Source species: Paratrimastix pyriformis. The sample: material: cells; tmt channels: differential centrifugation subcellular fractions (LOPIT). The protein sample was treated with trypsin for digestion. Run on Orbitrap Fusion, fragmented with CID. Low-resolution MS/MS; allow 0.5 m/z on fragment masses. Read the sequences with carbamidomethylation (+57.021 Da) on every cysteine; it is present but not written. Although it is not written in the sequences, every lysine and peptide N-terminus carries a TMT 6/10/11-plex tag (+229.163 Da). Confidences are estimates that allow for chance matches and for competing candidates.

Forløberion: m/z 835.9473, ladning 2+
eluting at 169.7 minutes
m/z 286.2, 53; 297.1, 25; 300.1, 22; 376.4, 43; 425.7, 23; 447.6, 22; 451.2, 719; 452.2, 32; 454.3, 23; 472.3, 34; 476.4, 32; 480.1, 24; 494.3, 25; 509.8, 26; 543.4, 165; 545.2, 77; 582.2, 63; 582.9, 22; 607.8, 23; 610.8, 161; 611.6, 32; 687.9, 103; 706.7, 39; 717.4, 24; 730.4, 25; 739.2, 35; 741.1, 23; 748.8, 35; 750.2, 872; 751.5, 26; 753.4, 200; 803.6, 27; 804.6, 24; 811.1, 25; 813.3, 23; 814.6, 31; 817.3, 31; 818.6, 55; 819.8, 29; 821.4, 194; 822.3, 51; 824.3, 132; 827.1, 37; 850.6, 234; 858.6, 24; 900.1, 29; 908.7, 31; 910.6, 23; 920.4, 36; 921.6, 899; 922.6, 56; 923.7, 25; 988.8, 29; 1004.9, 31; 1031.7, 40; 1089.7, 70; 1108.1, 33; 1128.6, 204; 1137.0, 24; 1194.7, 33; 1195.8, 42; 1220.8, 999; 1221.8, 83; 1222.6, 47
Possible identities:
* EIAPPLAPAMPGMF | 99%
Formula: C75[13C]4H124N15[15N]O19S2
Theoretical neutral mass: 1669.8775 Da
Precursor mass error: +1.5 ppm
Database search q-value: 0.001
Protein match: E3 ubiquitin-protein ligase RGLG3 (PAPYR_2796, A0ABQ8UW09)
Taxon: Paratrimastix pyriformis
Fragment annotation: y2 (297.1); y4 (451.2); y4 13C (452.2); b2-H2O (454.3); b2 (472.3); b3 (543.4); y5 (582.2); y7 (750.2); y8 (821.4); y8 13C (822.3); b6 (850.6); b7 (921.6); b7 13C (922.6); y10 (1031.7); b9 (1089.7); y11 (1128.6); b10 (1220.8); b10 13C (1221.8)